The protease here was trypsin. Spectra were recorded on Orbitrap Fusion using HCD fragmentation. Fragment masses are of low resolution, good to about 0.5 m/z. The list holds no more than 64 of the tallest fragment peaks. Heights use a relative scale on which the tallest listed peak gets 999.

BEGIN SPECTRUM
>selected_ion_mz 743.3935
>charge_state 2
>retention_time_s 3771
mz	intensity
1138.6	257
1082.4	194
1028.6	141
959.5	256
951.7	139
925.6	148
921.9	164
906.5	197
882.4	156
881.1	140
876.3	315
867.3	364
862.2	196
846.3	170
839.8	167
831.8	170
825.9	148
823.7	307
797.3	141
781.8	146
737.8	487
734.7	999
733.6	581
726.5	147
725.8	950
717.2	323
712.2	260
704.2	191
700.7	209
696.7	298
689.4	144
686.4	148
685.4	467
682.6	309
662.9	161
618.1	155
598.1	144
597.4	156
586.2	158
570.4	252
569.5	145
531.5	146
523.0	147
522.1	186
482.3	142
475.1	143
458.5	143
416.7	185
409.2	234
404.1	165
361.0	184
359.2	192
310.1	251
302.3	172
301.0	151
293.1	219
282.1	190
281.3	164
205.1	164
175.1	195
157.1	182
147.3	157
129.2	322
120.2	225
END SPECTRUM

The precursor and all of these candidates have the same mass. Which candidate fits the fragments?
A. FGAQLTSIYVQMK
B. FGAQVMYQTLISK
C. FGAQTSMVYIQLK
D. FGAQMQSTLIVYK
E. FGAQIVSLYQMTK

Select D (FGAQMQSTLIVYK). Series b and y, matched ions: 6 for A, 7 for B, 4 for C, 10 for D and 4 for E.

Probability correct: 0.99
Fragment matches: 147.3: y(1); 310.1: y(2); 409.2: y(3); 522.1: y(4); 823.7: y(7); 951.7: y(8); 205.1: b(2); 404.1: b(4); 129.2: y(1)-H2O; 293.1: y(2)-NH3; 734.7: precursor-H2O++